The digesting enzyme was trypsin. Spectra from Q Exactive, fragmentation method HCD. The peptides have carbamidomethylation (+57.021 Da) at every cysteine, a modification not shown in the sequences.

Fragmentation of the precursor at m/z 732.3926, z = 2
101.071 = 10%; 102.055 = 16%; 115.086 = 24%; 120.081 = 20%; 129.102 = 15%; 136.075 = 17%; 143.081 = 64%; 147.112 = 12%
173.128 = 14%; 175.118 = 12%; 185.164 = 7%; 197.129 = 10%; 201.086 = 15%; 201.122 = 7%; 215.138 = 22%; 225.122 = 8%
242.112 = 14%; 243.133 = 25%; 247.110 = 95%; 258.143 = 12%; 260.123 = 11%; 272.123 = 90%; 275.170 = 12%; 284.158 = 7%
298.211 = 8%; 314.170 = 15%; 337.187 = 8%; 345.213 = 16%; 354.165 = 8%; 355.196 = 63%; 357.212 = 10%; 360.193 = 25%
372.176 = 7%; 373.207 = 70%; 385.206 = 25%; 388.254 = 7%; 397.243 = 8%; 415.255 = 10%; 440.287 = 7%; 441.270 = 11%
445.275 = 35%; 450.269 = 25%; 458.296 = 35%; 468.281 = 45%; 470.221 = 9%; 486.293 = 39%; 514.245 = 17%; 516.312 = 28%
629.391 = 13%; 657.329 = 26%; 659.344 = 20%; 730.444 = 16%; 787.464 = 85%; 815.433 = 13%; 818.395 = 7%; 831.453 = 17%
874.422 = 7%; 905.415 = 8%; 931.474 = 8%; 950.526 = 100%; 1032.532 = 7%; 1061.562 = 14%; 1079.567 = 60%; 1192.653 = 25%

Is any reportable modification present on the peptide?
No modifications to list.

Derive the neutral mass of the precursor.
Multiplying (m/z − 1.00728) by 2 gives a neutral mass of 1462.771 Da.

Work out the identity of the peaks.
y1 147.112
y2 275.170
y3 388.254
y4 445.275
y5 516.312
y6 629.391
y7 730.444
y8 787.464
y9 950.526
y10 1079.567
y11 1192.653
b2 143.081
b3 272.123
b4 385.206
b5 514.245
y1-H2O 129.102
y2-NH3 258.143
y7-NH3^2+ 357.212
y10-H2O 1061.562
a2 115.086
int. TL-H2O 197.129
int. AE 201.086
int. TL 215.138
int. EL-H2O 225.122
int. EL 243.133
int. AEL 314.170
int. ELE-H2O 354.165
int. ELE 372.176
imm. Q 101.071
imm. E 102.055
imm. Y 136.075

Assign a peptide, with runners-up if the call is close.
1. AAELEYGTLAGLQK, 0.99